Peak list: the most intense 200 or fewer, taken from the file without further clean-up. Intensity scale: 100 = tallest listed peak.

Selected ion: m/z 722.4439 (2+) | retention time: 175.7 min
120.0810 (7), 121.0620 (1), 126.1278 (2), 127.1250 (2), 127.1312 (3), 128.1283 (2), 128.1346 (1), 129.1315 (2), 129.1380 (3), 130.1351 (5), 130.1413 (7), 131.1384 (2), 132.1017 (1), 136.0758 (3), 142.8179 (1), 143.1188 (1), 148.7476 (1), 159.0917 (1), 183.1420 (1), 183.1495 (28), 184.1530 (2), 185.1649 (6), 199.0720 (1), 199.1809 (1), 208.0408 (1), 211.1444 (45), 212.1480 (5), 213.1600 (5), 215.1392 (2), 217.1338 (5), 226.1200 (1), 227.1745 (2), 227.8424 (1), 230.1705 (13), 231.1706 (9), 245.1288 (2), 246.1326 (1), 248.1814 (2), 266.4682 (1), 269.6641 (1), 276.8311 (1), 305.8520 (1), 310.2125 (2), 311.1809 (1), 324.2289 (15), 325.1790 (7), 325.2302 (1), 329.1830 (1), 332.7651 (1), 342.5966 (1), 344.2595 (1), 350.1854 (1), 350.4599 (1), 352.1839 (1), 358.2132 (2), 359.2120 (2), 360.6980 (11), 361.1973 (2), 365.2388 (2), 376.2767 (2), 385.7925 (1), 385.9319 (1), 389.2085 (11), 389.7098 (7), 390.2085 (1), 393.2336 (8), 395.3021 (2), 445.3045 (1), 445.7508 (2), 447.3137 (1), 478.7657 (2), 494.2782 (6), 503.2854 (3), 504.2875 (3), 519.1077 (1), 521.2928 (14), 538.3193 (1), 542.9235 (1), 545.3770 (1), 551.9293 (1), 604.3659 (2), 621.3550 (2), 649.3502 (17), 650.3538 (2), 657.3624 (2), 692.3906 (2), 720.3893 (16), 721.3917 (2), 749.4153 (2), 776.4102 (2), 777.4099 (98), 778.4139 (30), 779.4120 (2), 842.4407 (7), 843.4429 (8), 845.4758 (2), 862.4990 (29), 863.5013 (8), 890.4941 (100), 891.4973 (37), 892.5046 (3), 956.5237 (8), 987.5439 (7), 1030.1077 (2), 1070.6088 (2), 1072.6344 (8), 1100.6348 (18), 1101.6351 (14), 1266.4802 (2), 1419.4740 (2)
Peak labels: 132.1017 y1, 231.1706 y2, 393.2336 b1, 521.2928 b2, 649.3502 b3, 720.3893 b4, 777.4099 b5, 890.4941 b6, 987.5439 b7, 1100.6348 b8, 213.1600 y2-H2O, 503.2854 b2-H2O, 365.2388 a1, 621.3550 a3, 692.3906 a4, 749.4153 a5, 862.4990 a6, 1072.6344 a8, 183.1495 internal LP-CO, 199.1809 internal LI-CO, 211.1444 internal LP, 227.1745 internal LI, 324.2289 internal LPL, 136.0758 imm. Y, 230.1705 whole tag, 126.1278 reporter, 127.1250 reporter, 127.1312 reporter, 128.1283 reporter, 128.1346 reporter, 129.1315 reporter, 129.1380 reporter, 130.1351 reporter, 130.1413 reporter, 131.1384 reporter, 184.1530 internal LP-CO iso1, 212.1480 internal LP iso1, 325.2302 internal LPL iso1, 650.3538 b3 iso1, 721.3917 b4 iso1, 778.4139 b5 iso1, 779.4120 b5 iso2, 863.5013 a6 iso1, 891.4973 b6 iso1, 892.5046 b6 iso2, 1101.6351 b8 iso1
Putative IDs: {"(+229.16)-YQQAGLPLIVL": "99%"}
Mods: a TMT 6/10/11-plex tag on the N-terminus; Formula: C66[13C]4H115N14[15N]O17; Backbone bonds with an ion: 10 of 10; Protein: Cytoplasmic aconitate hydratase (ACO1, P21399); Protein's organism: Homo sapiens; Cleavage: one end was not made by the enzyme

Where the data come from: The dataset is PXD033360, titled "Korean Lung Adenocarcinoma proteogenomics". The sample was obtained from Homo sapiens. Sample conditions: material: lung tissue; clinical group: never-smoker lung adenocarcinoma without EGFR or ALK alteration; extract: tryptic peptides, high-pH reversed-phase fraction, global proteome; fraction: 12. Protease used: trypsin. Spectra were recorded on Q Exactive using HCD fragmentation.